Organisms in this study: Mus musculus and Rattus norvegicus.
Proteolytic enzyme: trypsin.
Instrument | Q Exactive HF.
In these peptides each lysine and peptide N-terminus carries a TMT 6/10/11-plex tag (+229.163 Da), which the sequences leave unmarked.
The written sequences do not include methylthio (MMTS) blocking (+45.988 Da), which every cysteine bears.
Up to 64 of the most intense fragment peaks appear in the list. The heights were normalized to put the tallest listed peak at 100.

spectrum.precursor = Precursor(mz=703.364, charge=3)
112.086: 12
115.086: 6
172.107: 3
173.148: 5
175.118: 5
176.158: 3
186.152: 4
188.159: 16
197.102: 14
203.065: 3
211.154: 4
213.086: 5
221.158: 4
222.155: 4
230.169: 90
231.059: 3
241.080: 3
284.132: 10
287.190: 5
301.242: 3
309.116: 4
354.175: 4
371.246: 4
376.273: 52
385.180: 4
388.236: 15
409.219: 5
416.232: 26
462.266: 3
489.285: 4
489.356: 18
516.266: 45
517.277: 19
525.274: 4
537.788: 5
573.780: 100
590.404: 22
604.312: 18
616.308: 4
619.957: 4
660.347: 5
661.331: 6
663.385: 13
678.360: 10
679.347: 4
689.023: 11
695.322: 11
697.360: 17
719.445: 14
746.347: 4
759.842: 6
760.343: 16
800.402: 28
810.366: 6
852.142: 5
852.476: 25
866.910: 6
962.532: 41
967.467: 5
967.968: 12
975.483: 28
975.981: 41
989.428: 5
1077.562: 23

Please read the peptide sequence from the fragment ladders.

Converting the precursor at m/z 703.364 (3+) to neutral mass gives 2107.070 Da.

Stepping through the y ions from the C-terminus, beginning from water plus a proton (19.018):
y1 376.273: +357.255 = K(+229.16)
y2 489.356: +113.083 = L/I
y3 590.404: +101.048 = T
y4 719.445: +129.041 = E
y6 962.532: +243.087 = a mass that would fit D + Q, or E + N, or G + W
y7 1077.562: +115.030 = D
The gap from the last y ion to the whole peptide (MH+) is 1030.52, which corresponds to a gap, not read here

The b series goes from the N-terminus, and its starting value is a proton (1.007):
b1 287.190: +286.183 = G with the terminal +229.16
b2 416.232: +129.042 = E
b3 517.277: +101.045 = T
b4 604.312: +87.035 = S
b5 661.331: +57.019 = G

b 661.331 plus y 1077.562 differs from the neutral mass plus two protons by 370.19 = a gap, not read here

These steps get as far as GETSG{370.19}D{243.087}ETLK, leaving the gaps open. Leu and Ile weigh the same, so both are written L.

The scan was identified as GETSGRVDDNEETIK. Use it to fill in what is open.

Gap 370.19 -> RVD (370.196)
Gap 243.087 -> NE (243.086)
Its calculated mass is 2107.080 Da, and the precursor gives 2107.070.

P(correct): 99%
Assignments:
112.086 → immonium R-NH3
203.065 → internal DD-CO
230.169 → tag ion
231.059 → internal DD
287.190 → b1
376.273 → y1
388.236 → a2
409.219 → b6²⁺
416.232 → b2
489.285 → a3
489.356 → y2
516.266 → b8²⁺
517.277 → b3
573.780 → b9²⁺
590.404 → y3
604.312 → b4
661.331 → b5
695.322 → b11²⁺
697.360 → precursor-H2O³⁺
719.445 → y4
759.842 → b12²⁺
800.402 → b6-NH3
810.366 → b13²⁺
866.910 → b14²⁺
962.532 → y6
1077.562 → y7